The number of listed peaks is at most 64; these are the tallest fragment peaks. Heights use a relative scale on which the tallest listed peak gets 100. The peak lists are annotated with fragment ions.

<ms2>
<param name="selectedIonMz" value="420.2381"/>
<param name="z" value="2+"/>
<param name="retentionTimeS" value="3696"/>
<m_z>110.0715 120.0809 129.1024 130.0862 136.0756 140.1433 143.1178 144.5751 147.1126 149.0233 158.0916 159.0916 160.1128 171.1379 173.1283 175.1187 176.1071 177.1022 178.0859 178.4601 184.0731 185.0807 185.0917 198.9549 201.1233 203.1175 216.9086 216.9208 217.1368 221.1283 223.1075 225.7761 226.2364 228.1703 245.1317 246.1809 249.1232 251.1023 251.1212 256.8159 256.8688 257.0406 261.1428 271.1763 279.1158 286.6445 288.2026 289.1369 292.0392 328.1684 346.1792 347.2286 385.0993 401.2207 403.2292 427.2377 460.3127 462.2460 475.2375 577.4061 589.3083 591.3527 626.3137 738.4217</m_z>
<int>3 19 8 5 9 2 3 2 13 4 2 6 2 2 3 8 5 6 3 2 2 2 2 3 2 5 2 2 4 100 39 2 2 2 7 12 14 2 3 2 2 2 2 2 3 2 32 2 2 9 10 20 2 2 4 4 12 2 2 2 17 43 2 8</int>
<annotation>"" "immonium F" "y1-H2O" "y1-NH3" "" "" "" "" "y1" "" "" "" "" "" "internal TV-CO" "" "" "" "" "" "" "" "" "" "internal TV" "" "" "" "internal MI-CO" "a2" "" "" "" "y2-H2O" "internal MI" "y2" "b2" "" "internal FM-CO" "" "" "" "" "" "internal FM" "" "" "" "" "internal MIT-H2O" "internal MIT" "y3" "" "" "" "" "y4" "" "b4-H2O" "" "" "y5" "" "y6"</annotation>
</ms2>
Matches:
  TFMITVK, 0.99
Modifications: none
Calculated mass: 838.4623 Da
Precursor mass error: -0.7 ppm
Bonds covered: 6 of 6
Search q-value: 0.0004
From protein: Glycoside hydrolase (A0A0F7SHS2)
Residues: 844-850
Protein's organism: Phaffia rhodozyma
Neutral mass: 838.462 Da
Order taken from the database: none

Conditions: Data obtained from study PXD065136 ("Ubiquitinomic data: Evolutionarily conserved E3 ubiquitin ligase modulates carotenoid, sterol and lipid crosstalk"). Species of origin: Phaffia rhodozyma. Conditions of this sample: strain: CBS 6938; material: cells; time: 12 h culture; extract: K-ε-GG ubiquitin remnant peptide enrichment. Protease: trypsin. Tandem mass spectra were obtained on Q Exactive HF-X by means of HCD fragmentation.